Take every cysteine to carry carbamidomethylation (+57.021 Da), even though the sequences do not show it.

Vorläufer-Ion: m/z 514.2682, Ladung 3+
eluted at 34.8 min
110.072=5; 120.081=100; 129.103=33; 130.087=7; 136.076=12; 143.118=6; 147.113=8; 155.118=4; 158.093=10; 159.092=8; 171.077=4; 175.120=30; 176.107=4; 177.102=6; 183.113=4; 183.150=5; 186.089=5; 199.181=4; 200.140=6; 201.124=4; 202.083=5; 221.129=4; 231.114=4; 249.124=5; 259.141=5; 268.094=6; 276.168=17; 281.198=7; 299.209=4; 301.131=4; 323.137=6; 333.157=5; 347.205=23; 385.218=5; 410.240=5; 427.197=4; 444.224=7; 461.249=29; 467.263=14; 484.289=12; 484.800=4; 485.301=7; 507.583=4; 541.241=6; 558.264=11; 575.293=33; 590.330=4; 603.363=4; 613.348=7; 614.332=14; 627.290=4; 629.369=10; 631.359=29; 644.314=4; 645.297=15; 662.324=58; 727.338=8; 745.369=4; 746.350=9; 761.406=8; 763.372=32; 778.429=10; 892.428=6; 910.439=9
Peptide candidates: {"KAVQGFFTSNNATR": "99%"}
Modifications: none
Molecular formula: C67H105N21O21
Precursor error: +2.2 ppm
Cleavages seen: 11 of 13
Protein match: 26S proteasome non-ATPase regulatory subunit 3 (PSMD3, O43242)
Location: 115-128
Taxon: Homo sapiens
Residues the ladder does not order: K1-A2, Q4-G5
Assignments:
* 120.081 = F immonium
* 158.093 = y1-NH3
* 175.120 = y1
* 183.113 = b2-NH3
* 186.089 = QG internal
* 200.140 = b2
* 202.083 = SN internal
* 221.129 = FT-CO internal
* 231.114 = FT-H2O internal
* 249.124 = FT internal
* 259.141 = y2-NH3
* 276.168 = y2
* 281.198 = b3-H2O
* 299.209 = b3
* 333.157 = QGF internal
* 347.205 = y3
* 410.240 = b4-NH3
* 444.224 = y4-NH3
* 461.249 = y4
* 467.263 = b5-NH3
* 484.289 = b5
* 558.264 = y5-NH3
* 575.293 = y5
* 603.363 = a6
* 613.348 = b6-H2O
* 614.332 = b6-NH3
* 631.359 = b6
* 644.314 = y6-H2O
* 645.297 = y6-NH3
* 662.324 = y6
* 745.369 = y7-H2O
* 746.350 = y7-NH3
* 761.406 = b7-NH3
* 763.372 = y7
* 778.429 = b7
* 892.428 = y8-H2O
* 910.439 = y8

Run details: Source organism: Homo sapiens. The fragments were produced by HCD.